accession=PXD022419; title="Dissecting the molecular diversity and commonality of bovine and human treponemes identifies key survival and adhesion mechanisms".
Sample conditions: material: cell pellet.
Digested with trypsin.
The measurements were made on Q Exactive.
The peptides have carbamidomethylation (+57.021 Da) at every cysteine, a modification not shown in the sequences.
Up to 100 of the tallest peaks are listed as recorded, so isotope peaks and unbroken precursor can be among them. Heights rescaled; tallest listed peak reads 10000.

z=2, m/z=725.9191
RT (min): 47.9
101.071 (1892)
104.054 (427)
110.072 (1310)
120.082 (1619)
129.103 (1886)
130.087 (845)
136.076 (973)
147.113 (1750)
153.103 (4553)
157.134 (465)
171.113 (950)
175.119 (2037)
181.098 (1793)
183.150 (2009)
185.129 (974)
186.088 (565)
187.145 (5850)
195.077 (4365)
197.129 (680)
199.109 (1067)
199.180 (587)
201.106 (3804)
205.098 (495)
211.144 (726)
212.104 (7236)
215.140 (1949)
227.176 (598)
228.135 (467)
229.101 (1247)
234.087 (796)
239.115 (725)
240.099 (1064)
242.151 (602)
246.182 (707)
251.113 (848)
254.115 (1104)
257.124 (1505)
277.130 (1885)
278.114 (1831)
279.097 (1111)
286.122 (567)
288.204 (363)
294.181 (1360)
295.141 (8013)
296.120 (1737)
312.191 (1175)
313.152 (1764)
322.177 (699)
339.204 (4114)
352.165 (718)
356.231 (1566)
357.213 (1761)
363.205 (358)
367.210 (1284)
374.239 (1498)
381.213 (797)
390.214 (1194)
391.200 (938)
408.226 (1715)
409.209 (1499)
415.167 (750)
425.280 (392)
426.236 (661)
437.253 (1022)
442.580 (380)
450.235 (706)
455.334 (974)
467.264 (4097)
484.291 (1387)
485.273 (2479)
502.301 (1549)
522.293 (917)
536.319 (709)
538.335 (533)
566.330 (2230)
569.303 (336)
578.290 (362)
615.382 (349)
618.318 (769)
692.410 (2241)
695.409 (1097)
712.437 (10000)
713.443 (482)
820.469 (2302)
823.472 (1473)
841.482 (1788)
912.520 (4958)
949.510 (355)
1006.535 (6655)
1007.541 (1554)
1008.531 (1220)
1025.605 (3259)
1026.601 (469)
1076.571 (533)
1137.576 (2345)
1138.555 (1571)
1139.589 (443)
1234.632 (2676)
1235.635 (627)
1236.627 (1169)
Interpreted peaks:
101.071  imm. Q
129.103  y_1-H2O
130.087  y_1-NH3
147.113  y_1
195.077  b_2-NH3
212.104  b_2
246.182  y_2
295.141  b_3-H2O
313.152  b_3
339.204  int PIQ
356.231  y_3-H2O
357.213  y_3-NH3
374.239  y_3
408.226  b_4-H2O
409.209  b_4-NH3
425.280  int PTLL
426.236  b_4
467.264  int PIQQ
484.291  y_4-H2O
485.273  y_4-NH3
502.301  y_4
522.293  b_5-NH3
566.330  int PIQQV
615.382  y_5
695.409  y_6-NH3
712.437  y_6
713.443  y_6 iso1
823.472  y_7-H2O
841.482  y_7
912.520  y_8
1025.605  y_9
1026.601  y_9 iso1
Suggested sequence: NPTLLAEPIQQVK (confidence 99%)
Modified residues: none | Elemental formula: C65H111N17O20 | Calculated mass: 1449.8191 Da | Precursor error: +3.1 ppm | Explained intensity: 47% | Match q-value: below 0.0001 | Protein: Uncharacterized protein (TPHV1_10190, A0A0B7GSQ5) | Neutral mass: 1449.824 Da | Residues whose order the peaks leave open: N1-P2
Likely also present: TLPMGEQGVVYVR, charge 2, m/z 724.88; its peaks: y_1 175.119, b_2 215.140, b_3 312.191, y_3 437.253, y_4 536.319, y_6 692.410, y_7 820.469, y_8 949.510, y_9 1006.535, y_10 1137.576, y_11 1234.632